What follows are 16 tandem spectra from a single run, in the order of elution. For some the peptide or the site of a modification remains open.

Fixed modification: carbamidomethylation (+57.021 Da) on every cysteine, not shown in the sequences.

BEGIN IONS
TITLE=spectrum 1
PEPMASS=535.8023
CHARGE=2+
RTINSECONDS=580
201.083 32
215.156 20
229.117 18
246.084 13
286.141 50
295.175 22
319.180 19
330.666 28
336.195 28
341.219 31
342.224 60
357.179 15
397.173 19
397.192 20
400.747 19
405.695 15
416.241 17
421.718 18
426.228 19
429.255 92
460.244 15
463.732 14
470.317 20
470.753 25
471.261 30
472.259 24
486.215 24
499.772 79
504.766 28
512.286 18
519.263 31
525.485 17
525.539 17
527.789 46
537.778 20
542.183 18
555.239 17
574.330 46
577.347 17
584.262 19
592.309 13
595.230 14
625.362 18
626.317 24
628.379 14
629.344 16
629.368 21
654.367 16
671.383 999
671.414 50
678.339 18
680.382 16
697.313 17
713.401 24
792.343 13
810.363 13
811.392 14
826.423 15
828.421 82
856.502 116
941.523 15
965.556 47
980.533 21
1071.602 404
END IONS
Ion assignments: 671.383 y6, 856.502 y8, 574.330 y5, 336.195 y6++, 654.367 y6-NH3
Match: DVGKPVTQAR (0.80)

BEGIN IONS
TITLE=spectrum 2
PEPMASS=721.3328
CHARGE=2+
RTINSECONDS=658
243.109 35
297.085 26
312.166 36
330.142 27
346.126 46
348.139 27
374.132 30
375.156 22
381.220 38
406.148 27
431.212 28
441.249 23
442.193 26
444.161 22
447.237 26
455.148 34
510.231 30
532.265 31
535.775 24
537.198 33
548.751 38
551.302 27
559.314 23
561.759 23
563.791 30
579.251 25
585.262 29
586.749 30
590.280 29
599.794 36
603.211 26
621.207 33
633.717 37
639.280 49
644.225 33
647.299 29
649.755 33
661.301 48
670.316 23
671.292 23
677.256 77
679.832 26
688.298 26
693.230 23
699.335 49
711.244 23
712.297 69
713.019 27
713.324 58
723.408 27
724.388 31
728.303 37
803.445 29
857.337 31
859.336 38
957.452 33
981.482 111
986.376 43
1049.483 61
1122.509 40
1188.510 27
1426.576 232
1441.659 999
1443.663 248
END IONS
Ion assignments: 1441.659 parent, 981.482 y8, 639.280 b11-H2O++, 381.220 y3, 621.207 b5, 724.388 y6, 590.280 y10-NH3++, 647.299 y11-NH3++, 803.445 y7-H2O, 603.211 b5-H2O, 444.161 b4-NH3
Match: MNQSCPNKTSFK (0.90)
Formula: C59H96N18O20S2 | Calculated mass: 1440.6490 Da | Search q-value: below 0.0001 | Species: Brucella abortus

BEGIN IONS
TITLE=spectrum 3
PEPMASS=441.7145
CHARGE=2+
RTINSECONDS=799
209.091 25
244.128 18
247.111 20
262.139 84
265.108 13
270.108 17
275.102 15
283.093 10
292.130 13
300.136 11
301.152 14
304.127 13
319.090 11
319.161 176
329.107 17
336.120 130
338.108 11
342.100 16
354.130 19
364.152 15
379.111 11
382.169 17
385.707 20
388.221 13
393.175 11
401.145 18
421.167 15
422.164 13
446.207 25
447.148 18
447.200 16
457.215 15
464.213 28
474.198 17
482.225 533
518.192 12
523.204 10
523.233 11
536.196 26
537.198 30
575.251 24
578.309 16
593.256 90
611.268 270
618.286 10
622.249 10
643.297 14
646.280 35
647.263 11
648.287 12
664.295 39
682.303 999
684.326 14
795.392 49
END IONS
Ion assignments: 682.303 y6, 482.225 y4, 611.268 y5, 319.161 y3, 336.120 int YGD, 593.256 y5-H2O, 262.139 y2, 795.392 y7, 664.295 y6-H2O, 464.213 y4-H2O, 244.128 y2-H2O, 364.152 int AEY, 301.152 y3-H2O
Match: SLAEYGDK (0.99)
Formula: C38H59N9O15 | Calculated mass: 881.4131 Da | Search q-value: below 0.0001 | Species: Brucella abortus

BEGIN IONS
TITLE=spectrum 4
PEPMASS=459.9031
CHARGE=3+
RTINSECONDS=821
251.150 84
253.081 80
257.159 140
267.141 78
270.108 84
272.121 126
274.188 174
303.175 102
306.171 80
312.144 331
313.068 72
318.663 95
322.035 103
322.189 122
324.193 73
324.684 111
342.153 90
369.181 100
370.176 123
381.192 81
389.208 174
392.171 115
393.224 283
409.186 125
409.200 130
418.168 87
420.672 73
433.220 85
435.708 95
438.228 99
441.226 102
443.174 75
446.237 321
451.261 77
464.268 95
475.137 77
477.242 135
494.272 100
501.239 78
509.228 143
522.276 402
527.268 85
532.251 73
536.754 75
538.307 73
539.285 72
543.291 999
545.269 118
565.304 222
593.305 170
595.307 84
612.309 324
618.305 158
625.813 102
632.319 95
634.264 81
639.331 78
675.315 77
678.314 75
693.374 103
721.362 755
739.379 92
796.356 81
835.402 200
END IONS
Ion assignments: 543.291 y5, 721.362 b7, 522.276 b5, 446.237 y4, 393.224 int AHLA, 835.402 b8, 274.188 y2, 389.208 y3, 593.305 b6, 257.159 y2-NH3, 409.200 b8-H2O++, 272.121 b3, 409.186 b4, 322.189 int AHL, 545.269 y10-NH3++, 693.374 a7, 494.272 a5, 251.150 int HL, 270.108 int PGD, 639.331 y6-H2O
Match: AEAHLAQNPGDVR (0.99)
Formula: C57H92N20O20 | Calculated mass: 1376.6797 Da | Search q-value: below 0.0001 | Species: Brucella abortus

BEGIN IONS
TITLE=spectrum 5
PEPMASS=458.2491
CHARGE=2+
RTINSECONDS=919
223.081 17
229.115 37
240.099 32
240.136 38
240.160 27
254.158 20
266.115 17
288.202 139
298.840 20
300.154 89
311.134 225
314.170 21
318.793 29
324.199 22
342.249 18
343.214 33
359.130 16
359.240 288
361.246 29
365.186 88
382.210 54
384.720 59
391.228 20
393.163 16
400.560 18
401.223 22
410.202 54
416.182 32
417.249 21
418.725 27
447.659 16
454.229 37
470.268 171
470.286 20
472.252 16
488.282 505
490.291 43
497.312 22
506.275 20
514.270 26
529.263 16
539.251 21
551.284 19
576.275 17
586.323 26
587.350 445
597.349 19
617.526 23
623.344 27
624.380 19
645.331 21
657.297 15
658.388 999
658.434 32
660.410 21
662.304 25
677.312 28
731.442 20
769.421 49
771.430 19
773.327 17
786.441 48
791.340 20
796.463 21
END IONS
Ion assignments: 658.388 y6, 488.282 y4, 587.350 y5, 359.240 y3, 311.134 b3-H2O, 470.268 y4-H2O, 288.202 y2, 300.154 int AVE, 384.720 y7-H2O++, 410.202 b4-H2O, 769.421 y7-NH3, 786.441 y7, 240.099 b2-H2O, 314.170 int EAI
Match: EQAVEAIR (0.99)
Formula: C38H66N12O14 | Calculated mass: 914.4821 Da | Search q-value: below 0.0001 | Species: Brucella abortus

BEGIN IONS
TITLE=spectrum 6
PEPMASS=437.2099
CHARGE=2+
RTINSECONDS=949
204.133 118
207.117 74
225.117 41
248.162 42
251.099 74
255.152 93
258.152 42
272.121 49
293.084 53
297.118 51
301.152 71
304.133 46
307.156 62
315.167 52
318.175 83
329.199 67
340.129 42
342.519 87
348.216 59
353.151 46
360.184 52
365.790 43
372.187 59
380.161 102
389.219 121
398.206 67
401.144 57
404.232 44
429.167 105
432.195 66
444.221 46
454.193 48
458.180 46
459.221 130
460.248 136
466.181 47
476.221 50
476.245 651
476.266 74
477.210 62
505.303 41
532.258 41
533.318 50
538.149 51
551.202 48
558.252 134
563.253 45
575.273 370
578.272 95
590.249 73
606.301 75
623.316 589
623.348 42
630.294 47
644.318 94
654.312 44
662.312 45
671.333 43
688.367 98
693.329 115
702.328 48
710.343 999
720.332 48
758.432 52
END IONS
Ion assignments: 710.343 y7, 476.245 y5, 623.316 y6, 459.221 y5-NH3, 389.219 y4, 204.133 y2, 693.329 y7-NH3, 380.161 b3-H2O, 318.175 y3, 251.099 b2, 301.152 y3-NH3, 372.187 y4-NH3
Match: YSFSANGK (0.99)
Formula: C39H56N10O13 | Calculated mass: 872.4028 Da | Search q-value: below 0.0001 | Species: Brucella abortus

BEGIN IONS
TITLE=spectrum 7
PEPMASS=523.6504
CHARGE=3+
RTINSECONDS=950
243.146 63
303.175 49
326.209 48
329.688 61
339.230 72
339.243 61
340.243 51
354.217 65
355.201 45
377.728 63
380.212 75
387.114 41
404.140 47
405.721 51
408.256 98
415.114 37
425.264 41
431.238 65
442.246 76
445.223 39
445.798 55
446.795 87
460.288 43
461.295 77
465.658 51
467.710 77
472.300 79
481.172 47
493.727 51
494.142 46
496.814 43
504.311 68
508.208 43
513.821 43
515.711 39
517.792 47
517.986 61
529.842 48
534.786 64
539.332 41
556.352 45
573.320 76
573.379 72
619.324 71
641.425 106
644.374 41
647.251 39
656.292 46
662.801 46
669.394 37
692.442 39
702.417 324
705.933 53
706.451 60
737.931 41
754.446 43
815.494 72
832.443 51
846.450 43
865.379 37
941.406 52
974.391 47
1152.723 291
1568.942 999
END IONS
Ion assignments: 1568.942 parent, 702.417 y6, 641.425 y11++, 408.256 y7++, 472.300 y8++, 573.379 y5, 815.494 y7, 377.728 b7++, 705.933 y12++, 355.201 int EKP, 556.352 y5-NH3, 460.288 y4, 754.446 b7, 425.264 b8-H2O++
Match: SAEKPIKIEIANKK (0.99)
Formula: C70H125N19O21 | Calculated mass: 1567.9297 Da | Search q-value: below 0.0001 | Species: Brucella abortus

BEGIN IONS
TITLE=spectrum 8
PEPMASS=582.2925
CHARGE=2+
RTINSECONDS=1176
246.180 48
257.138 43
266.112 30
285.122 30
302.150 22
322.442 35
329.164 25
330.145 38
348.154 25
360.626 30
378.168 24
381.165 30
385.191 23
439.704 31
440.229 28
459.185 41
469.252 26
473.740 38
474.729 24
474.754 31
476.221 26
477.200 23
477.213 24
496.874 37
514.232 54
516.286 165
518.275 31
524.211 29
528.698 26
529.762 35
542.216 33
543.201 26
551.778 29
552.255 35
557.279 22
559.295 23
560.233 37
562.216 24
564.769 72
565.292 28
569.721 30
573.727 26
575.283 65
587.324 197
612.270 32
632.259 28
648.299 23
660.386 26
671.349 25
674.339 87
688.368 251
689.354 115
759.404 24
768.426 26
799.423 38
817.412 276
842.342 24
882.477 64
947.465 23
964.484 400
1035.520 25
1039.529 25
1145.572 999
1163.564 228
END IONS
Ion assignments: 964.484 y8, 817.412 y7, 688.368 y6, 587.324 y5, 516.286 y4, 459.185 b4-NH3, 330.145 b3-NH3, 473.740 y8-H2O++, 560.233 b5-NH3, 518.275 y9++, 476.221 b4, 329.164 b3-H2O, 348.154 int AFE, 671.349 y6-NH3, 1035.520 y9, 378.168 int FET, 648.299 b6, 947.465 y8-NH3
Match: QAFETANNLR (0.99)
Formula: C49H78N16O17 | Calculated mass: 1162.5731 Da | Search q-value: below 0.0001 | Species: Brucella abortus

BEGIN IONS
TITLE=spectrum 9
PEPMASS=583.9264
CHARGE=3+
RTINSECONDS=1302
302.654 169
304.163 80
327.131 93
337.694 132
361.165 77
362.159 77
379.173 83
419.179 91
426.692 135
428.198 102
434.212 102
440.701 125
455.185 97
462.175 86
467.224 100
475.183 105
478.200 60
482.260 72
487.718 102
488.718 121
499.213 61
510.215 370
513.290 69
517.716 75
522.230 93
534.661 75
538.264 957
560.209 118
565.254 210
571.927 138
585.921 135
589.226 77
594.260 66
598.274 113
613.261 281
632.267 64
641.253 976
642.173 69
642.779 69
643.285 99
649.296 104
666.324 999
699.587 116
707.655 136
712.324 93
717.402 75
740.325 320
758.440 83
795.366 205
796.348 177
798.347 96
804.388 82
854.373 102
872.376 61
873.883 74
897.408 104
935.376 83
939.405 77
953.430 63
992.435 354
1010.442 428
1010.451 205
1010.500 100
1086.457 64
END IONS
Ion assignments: 666.324 y5, 641.253 b6, 538.264 y4, 510.215 b5, 992.435 y9-H2O, 740.325 b7, 613.261 a6, 795.366 y6, 1010.451 y9, 649.296 y5-NH3, 854.373 b9, 467.224 y3, 798.347 y15-NH3++, 419.179 int MMVG, 379.173 b4, 304.163 y2, 361.165 b4-H2O, 362.159 int MMV, 953.430 y8
Match: HGPSMMVGGTEQAYER (0.99)
Formula: C72H112N22O25S2 | Calculated mass: 1748.7610 Da | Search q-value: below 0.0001 | Species: Brucella abortus

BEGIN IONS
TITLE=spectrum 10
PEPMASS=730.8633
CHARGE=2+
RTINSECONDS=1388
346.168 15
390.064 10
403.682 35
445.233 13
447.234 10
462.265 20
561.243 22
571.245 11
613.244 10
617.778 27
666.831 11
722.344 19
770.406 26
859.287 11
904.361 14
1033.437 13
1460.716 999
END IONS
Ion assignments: 403.682 y6++, 617.778 y10++, 770.406 b7, 561.243 y9++, 462.265 y3, 722.344 parent-NH3++, 904.361 y7-NH3, 445.233 y3-NH3
Match: ILLAEDDNDMRR (0.90)
Formula: C59H101N19O22S | Calculated mass: 1459.7089 Da | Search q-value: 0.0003 | Species: Brucella abortus

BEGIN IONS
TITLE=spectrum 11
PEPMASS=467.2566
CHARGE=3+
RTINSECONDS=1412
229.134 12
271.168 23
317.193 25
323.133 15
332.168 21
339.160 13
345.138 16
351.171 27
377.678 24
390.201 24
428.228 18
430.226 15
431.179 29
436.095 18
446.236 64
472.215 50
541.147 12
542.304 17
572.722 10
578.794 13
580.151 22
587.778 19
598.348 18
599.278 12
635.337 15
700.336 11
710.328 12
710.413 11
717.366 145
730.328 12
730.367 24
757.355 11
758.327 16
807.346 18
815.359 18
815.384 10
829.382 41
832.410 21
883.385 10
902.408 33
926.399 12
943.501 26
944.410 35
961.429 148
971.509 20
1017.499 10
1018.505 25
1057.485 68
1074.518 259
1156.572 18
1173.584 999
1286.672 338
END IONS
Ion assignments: 1173.584 y10, 1286.672 y11, 1074.518 y9, 961.429 y8, 717.366 y6, 1057.485 y9-NH3, 446.236 y4, 472.215 y8-H2O++, 944.410 y8-NH3, 317.193 y3, 428.228 y4-H2O, 815.359 y7-NH3, 700.336 y6-NH3
Match: ILVIEDDREAAR (0.99)
Formula: C59H102N18O21 | Calculated mass: 1398.7467 Da | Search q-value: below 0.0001 | Species: Brucella abortus

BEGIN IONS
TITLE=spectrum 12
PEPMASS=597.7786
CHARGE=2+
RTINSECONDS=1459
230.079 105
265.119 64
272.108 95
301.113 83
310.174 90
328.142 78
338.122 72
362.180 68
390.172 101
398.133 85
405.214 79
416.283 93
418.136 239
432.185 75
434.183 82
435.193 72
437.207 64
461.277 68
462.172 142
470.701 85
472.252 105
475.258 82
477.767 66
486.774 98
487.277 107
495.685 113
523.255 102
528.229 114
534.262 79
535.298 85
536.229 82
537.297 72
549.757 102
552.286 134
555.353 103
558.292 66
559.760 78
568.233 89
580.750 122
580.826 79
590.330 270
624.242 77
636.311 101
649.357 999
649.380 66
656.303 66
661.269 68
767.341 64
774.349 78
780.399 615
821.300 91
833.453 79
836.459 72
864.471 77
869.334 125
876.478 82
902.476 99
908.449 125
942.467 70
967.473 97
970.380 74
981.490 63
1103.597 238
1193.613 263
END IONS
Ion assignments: 649.357 y5, 780.399 y6, 908.449 y7, 230.079 b2, 398.133 b4-NH3, 301.113 int DGQ
Match: NDGQMPEYLK (0.90)
Formula: C51H79N13O18S | Calculated mass: 1193.5387 Da | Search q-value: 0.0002 | Species: Brucella abortus

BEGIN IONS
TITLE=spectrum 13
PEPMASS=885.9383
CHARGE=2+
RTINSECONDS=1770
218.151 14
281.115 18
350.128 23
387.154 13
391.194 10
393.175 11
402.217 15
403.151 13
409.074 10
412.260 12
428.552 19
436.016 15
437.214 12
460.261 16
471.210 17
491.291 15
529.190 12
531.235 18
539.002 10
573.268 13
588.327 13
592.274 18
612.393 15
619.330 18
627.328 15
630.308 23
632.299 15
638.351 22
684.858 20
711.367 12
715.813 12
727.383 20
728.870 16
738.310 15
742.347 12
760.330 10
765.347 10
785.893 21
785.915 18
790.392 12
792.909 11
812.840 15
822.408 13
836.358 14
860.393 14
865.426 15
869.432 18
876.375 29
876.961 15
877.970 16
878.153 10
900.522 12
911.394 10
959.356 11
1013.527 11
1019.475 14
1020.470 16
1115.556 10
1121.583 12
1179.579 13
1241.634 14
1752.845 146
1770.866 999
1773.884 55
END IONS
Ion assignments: 1770.866 parent, 630.308 b6, 638.351 y6, 684.858 y12++, 531.235 b5, 1020.470 b9 isotope, 491.291 y5, 1019.475 b9, 403.151 b4, 792.909 y14++
Match: ADTDKVQNFNFGVSTK (0.90)
Formula: C77H119N21O27 | Calculated mass: 1769.8584 Da | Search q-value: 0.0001 | Species: Brucella abortus

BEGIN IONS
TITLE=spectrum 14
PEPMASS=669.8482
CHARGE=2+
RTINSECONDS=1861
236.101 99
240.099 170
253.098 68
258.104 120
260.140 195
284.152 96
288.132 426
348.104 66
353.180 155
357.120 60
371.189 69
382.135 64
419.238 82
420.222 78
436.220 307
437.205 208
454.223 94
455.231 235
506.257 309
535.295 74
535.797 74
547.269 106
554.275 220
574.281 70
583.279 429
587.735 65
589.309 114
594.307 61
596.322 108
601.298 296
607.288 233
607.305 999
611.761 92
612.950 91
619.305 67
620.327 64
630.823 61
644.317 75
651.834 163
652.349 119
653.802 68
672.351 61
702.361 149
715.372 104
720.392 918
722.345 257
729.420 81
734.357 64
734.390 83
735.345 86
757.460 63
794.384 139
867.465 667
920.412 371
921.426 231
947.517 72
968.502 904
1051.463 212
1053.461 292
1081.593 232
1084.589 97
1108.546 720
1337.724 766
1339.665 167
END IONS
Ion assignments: 607.305 y6, 720.392 y7, 968.502 y9, 867.465 y8, 506.257 y5, 601.298 b5-H2O, 1081.593 y10, 240.099 b2-H2O, 353.180 b3-H2O, 258.104 b2, 596.322 y11-H2O++, 715.372 b6-NH3, 454.223 b4-H2O, 371.189 b3, 619.305 b5
Match: EQLTFITSTGNK (0.99)
Formula: C58H95N15O21 | Calculated mass: 1337.6827 Da | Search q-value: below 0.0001 | Species: Brucella abortus

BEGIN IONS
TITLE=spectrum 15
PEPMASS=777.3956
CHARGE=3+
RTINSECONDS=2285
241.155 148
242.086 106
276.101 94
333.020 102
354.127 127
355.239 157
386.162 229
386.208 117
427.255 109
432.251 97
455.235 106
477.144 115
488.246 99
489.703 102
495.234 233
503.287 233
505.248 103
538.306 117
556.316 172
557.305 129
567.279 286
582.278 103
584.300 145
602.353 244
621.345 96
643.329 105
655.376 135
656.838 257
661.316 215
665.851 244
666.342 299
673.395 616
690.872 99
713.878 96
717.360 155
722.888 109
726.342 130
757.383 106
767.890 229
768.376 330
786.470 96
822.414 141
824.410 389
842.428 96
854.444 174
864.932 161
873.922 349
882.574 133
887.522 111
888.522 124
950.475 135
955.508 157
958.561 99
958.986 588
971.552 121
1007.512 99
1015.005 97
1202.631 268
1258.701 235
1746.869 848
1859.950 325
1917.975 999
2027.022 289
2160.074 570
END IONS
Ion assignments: 1746.869 y16, 958.986 y18++, 2160.074 y20, 824.410 y15++, 873.922 y16++, 1859.950 y17, 666.342 b7-NH3, 2027.022 y19-H2O, 567.279 b6-NH3, 864.932 y16-H2O++, 717.360 y13++, 584.300 b6, 950.475 y18-NH3++, 427.255 int IVDV
Match: GIDQGIVDVLGSDHAPHTLEEK (0.90)
Formula: C100H160N28O36 | Calculated mass: 2329.1550 Da | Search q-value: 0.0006 | Species: Brucella abortus

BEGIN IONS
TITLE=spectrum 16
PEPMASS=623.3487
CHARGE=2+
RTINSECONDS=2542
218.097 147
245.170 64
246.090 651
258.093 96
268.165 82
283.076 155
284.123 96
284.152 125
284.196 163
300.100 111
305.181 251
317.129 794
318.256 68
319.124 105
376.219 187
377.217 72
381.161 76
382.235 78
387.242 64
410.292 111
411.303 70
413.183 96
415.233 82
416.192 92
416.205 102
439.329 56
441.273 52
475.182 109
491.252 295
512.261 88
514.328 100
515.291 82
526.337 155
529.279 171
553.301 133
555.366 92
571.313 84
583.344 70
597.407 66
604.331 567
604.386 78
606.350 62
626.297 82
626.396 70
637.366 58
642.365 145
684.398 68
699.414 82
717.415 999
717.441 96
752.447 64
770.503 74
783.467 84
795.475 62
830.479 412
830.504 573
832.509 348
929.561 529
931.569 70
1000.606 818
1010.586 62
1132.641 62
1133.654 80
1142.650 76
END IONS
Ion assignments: 717.415 y7, 1000.606 y10, 317.129 b3, 246.090 b2, 830.504 y8, 604.331 y6, 929.561 y9, 491.252 y5, 305.181 y3, 376.219 y4, 529.279 b5, 284.196 int AVL, 218.097 a2, 642.365 b6, 300.100 b3-NH3, 416.192 b4, 512.261 b5-NH3, 699.414 y7-H2O, 439.329 int VLIL
Match: NMAVLILDATGK (0.99)
Formula: C54H96N14O17S | Calculated mass: 1244.6799 Da | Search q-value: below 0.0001 | Species: Brucella abortus

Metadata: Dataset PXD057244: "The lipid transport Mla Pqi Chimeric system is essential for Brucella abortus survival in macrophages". Species sampled: Brucella abortus. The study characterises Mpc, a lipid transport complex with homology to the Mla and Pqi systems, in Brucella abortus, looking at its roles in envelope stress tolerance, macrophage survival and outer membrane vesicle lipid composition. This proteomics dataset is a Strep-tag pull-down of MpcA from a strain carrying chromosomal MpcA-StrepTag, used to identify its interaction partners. Enzyme: trypsin. Spectra from timsTOF Pro.